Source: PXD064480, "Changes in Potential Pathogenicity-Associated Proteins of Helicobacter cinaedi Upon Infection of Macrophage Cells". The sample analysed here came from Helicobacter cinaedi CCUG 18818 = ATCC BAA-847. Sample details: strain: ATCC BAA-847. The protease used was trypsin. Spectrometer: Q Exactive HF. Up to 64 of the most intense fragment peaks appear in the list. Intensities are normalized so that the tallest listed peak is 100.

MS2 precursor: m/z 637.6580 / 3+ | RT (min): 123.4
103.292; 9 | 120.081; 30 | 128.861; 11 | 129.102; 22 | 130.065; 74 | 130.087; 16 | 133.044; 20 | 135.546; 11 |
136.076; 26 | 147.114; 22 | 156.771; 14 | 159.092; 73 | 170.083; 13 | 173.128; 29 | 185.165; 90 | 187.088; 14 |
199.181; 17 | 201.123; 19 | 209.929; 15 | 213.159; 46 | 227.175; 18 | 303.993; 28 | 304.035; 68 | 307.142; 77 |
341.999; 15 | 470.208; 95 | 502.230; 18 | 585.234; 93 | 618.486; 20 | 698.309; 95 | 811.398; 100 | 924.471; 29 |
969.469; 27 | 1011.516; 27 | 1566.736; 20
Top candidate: LVLDDSAWSILIDYC(+57.02)K (confidence 0.99)
Chemical formula: C87H135N19O27S
Source protein: N-acetylneuraminate synthase (neuB, A0AAI8MNA6)
Taxon: Helicobacter cinaedi
Observed mass: 1909.952 Da
Residues whose order the peaks leave open: L1-V2, L3-W8
Interpreted peaks:
103.292; 9 [?] | 120.081; 30 [?] | 128.861; 11 [?] | 129.102; 22 [y1-18] | 130.065; 74 [?] | 130.087; 16 [y1-17] | 133.044; 20 [imm C(cam)] | 135.546; 11 [?] |
136.076; 26 [imm Y] | 147.114; 22 [y1] | 156.771; 14 [?] | 159.092; 73 [imm W] | 170.083; 13 [?] | 173.128; 29 [internal SI-28] | 185.165; 90 [a2] | 187.088; 14 [?] |
199.181; 17 [internal IL-28] | 201.123; 19 [internal SI] | 209.929; 15 [?] | 213.159; 46 [b2] | 227.175; 18 [internal IL] | 303.993; 28 [?] | 304.035; 68 [?] | 307.142; 77 [y2] |
341.999; 15 [?] | 470.208; 95 [y3] | 502.230; 18 [?] | 585.234; 93 [y4] | 618.486; 20 [?] | 698.309; 95 [y5] | 811.398; 100 [y6] | 924.471; 29 [y7] |
969.469; 27 [b9-18] | 1011.516; 27 [y8] | 1566.736; 20 [?]